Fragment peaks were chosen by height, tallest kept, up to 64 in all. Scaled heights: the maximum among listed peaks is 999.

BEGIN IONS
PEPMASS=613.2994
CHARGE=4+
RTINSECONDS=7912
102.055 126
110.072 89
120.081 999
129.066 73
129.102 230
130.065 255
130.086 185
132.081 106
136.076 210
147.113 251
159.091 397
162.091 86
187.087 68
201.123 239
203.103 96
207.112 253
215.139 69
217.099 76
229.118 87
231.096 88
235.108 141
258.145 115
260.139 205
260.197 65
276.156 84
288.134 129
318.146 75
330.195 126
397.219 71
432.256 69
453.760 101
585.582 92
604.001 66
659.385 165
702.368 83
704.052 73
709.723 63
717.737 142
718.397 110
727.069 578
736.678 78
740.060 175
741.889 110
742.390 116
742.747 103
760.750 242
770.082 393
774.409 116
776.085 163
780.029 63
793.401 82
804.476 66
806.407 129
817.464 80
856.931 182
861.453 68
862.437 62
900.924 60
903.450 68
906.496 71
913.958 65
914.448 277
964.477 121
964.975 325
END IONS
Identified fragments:
102.055	immonium E
120.081	immonium F
129.102	y1-H2O+
130.086	y1-NH3+
136.076	immonium Y
147.113	y1+
159.091	immonium W
207.112	a2+
217.099	b2-H2O+
235.108	b2+
318.146	b3-H2O+
330.195	y6++
432.256	y3+
659.385	y6+
741.889	y12++
742.390	y12++ iso1
774.409	y7+
806.407	y13++
856.931	y14++
903.450	y8+
913.958	y15++
964.477	y16++
964.975	y16++ iso1
Assignment: FSTWTNTEFRYLEDGGLERK selected as M+1
Conf.: medium, 65%
Alternative assignments: FSTWTN(+0.98)TEFRYLEDGGLERK (very low, 25%)
Protein match: Epoxide hydrolase 1 (EPHX1, P07099) | Position in protein: 329-348 | Precursor neutral mass: 2449.168 Da (M+1 peak)

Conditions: Sample organism: Homo sapiens. Conditions of this sample: method: Q Exactive, LC-MS/MS. The proteins were cleaved with trypsin. The method of fragmentation was HCD.